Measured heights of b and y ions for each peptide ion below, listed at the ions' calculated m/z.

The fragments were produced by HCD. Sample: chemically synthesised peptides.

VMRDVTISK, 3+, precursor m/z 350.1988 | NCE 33
	147.113 | 579 y1
	231.116 | 20 b2
	234.145 | 999 y2
	251.626 | 90 b4^2+
	347.229 | 150 y3
	387.217 | 40 b3
	409.740 | 60 y7^2+
	448.277 | 100 y4
	475.260 | 250 y8^2+
	502.244 | 559 b4
	601.313 | 90 b5
	662.372 | 10 y6
	702.360 | 40 b6

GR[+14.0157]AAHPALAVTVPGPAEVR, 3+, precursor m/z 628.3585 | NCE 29
	175.119 | 10 y1
	274.187 | 10 y2
	286.164 | 10 y5^2+
	302.669 | 10 b6^2+
	338.188 | 160 b7^2+
	363.201 | 140 y7^2+
	394.730 | 230 b8^2+
	430.248 | 440 b9^2+
	479.783 | 150 b10^2+
	507.279 | 90 b5
	530.307 | 140 b11^2+
	571.320 | 40 y5
	628.341 | 999 y6
	675.369 | 10 b7
	725.394 | 709 y7
	824.462 | 70 y8
	925.510 | 180 y9
	1024.579 | 70 y10
	1095.616 | 60 y11
	1158.674 | 50 b12
	1208.700 | 20 y12

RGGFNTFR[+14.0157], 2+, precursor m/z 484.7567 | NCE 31
	189.135 | 999 y1
	271.151 | 20 b3
	317.159 | 30 b6^2+
	336.203 | 30 y2
	418.220 | 130 b4
	437.251 | 60 y3
	532.263 | 160 b5
	551.294 | 60 y4
	633.310 | 519 b6
	698.362 | 60 y5
	755.383 | 220 y6
	780.379 | 529 b7
	812.405 | 589 y7

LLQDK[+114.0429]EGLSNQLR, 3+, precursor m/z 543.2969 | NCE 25
	175.119 | 140 y1
	227.175 | 390 b2
	288.203 | 110 y2
	309.172 | 70 y5^2+
	365.714 | 110 y6^2+
	416.262 | 170 y3
	470.261 | 70 b4
	506.277 | 80 b8^2+
	530.305 | 340 y4
	579.815 | 170 y9^2+
	617.337 | 999 y5
	637.328 | 490 y10^2+
	701.358 | 849 y11^2+
	730.421 | 190 y6
	757.900 | 420 y12^2+
	787.442 | 370 y7
	898.463 | 150 b7
	916.485 | 240 y8

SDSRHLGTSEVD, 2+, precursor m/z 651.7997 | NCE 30
	134.045 | 30 y1
	233.113 | 140 y2
	348.675 | 10 b6^2+
	362.156 | 10 y3
	377.186 | 20 b7^2+
	427.709 | 90 b8^2+
	446.199 | 40 b4
	449.188 | 10 y4
	471.225 | 90 b9^2+
	535.747 | 999 b10^2+
	550.770 | 120 y10^2+
	583.258 | 70 b5
	585.281 | 390 b11^2+
	607.257 | 20 y6
	696.342 | 140 b6
	720.341 | 10 y7
	753.364 | 50 b7
	854.411 | 50 b8
	857.400 | 10 y8
	941.444 | 30 b9
	1070.486 | 180 b10

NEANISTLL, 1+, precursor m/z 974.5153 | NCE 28
	244.093 | 370 b2
	245.186 | 40 y2
	315.130 | 360 b3
	429.173 | 979 b4
	433.266 | 50 y4
	542.257 | 999 b5
	629.289 | 130 b6
	730.337 | 150 b7
	843.421 | 230 b8

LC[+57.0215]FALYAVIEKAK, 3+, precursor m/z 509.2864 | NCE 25
	147.113 | 30 y1
	218.150 | 20 y2
	274.122 | 320 b2
	294.689 | 60 y5^2+
	344.224 | 100 y6^2+
	346.245 | 40 y3
	379.742 | 80 y7^2+
	421.190 | 40 b3
	461.274 | 70 y8^2+
	475.287 | 150 y4
	492.228 | 90 b4
	517.816 | 100 y9^2+
	553.334 | 150 y10^2+
	588.372 | 380 y5
	605.312 | 130 b5
	626.869 | 999 y11^2+
	687.440 | 200 y6
	706.884 | 539 y12^2+
	758.477 | 200 y7
	768.375 | 110 b6
	839.412 | 130 b7
	921.540 | 130 y8
	938.480 | 40 b8
	1034.625 | 50 y9
	1105.662 | 30 y10

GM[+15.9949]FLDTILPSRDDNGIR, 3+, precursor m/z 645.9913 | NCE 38
	175.119 | 849 y1
	205.064 | 909 b2
	345.224 | 40 y3
	352.133 | 250 b3
	459.267 | 789 y4
	515.257 | 450 y9^2+
	571.799 | 320 y10^2+
	574.294 | 290 y5
	628.341 | 270 y11^2+
	678.865 | 999 y12^2+
	689.321 | 100 y6
	736.379 | 959 y13^2+
	792.921 | 549 y14^2+
	866.455 | 739 y15^2+
	1029.507 | 100 y9

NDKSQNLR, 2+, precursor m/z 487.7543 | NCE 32
	175.119 | 180 y1
	230.077 | 30 b2
	288.203 | 20 y2
	373.219 | 220 y6^2+
	402.246 | 80 y3
	430.733 | 160 y7^2+
	530.305 | 210 y4
	617.337 | 999 y5
	745.432 | 210 y6
	860.458 | 70 y7

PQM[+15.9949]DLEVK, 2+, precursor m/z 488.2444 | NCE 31
	147.113 | 969 y1
	226.119 | 709 b2
	246.181 | 999 y2
	373.154 | 180 b3
	375.224 | 90 y3
	439.718 | 110 y7^2+
	488.181 | 280 b4
	488.308 | 280 y4
	601.265 | 270 b5
	603.335 | 230 y5
	730.308 | 669 b6
	750.370 | 589 y6
	829.376 | 150 b7
	878.429 | 430 y7

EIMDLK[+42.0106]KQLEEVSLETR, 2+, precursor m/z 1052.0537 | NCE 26
	175.119 | 160 y1
	276.167 | 360 y2
	489.201 | 320 b4
	605.325 | 450 y5
	704.394 | 150 y6
	751.415 | 140 y12^2+
	772.391 | 190 b6
	807.957 | 879 y13^2+
	833.436 | 220 y7
	865.470 | 390 y14^2+
	930.990 | 639 y15^2+
	962.479 | 340 y8
	987.532 | 210 y16^2+
	1075.563 | 509 y9
	1141.629 | 140 b9
	1203.622 | 999 y10
	1331.717 | 689 y11
	1501.822 | 370 y12

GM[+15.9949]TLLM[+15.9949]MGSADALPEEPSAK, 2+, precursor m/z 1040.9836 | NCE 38
	147.113 | 70 y1
	205.064 | 260 b2
	218.150 | 110 y2
	305.182 | 110 y3
	306.112 | 360 b3
	402.235 | 999 y4
	419.196 | 70 b4
	531.277 | 160 y5
	660.320 | 60 y6
	757.373 | 979 y7
	870.457 | 130 y8
	941.494 | 80 y9
	1056.521 | 60 y10
	1127.558 | 20 y11
	1271.611 | 30 y13

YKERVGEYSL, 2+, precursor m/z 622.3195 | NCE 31
	132.102 | 290 y1
	219.134 | 939 y2
	292.166 | 250 b2
	382.197 | 150 y3
	412.219 | 160 y7^2+
	421.208 | 140 b3
	431.725 | 190 b7^2+
	513.256 | 629 b8^2+
	540.788 | 420 y9^2+
	556.772 | 969 b9^2+
	577.309 | 150 b4
	676.378 | 140 b5
	733.399 | 110 b6
	823.431 | 170 y7
	862.442 | 709 b7
	952.473 | 999 y8
	1025.505 | 689 b8
	1080.568 | 90 y9
	1112.537 | 180 b9

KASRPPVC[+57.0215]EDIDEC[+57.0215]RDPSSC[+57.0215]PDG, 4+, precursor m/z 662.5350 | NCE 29
	191.066 | 30 y2
	200.139 | 20 b2
	288.119 | 999 y3
	368.727 | 30 b7^2+
	443.272 | 30 b4
	448.150 | 80 y4
	448.742 | 10 b8^2+
	513.263 | 50 b9^2+
	570.777 | 190 b10^2+
	605.282 | 40 b15^3+
	627.319 | 130 b11^2+
	643.625 | 160 b16^3+
	675.975 | 70 b17^3+
	684.832 | 130 b12^2+
	704.986 | 290 b18^3+
	733.997 | 200 b19^3+
	736.446 | 30 b7
	749.354 | 50 b13^2+
	787.340 | 70 b20^3+
	964.933 | 100 b16^2+
	1056.975 | 50 b18^2+
	1100.491 | 90 b19^2+
	1140.547 | 20 b10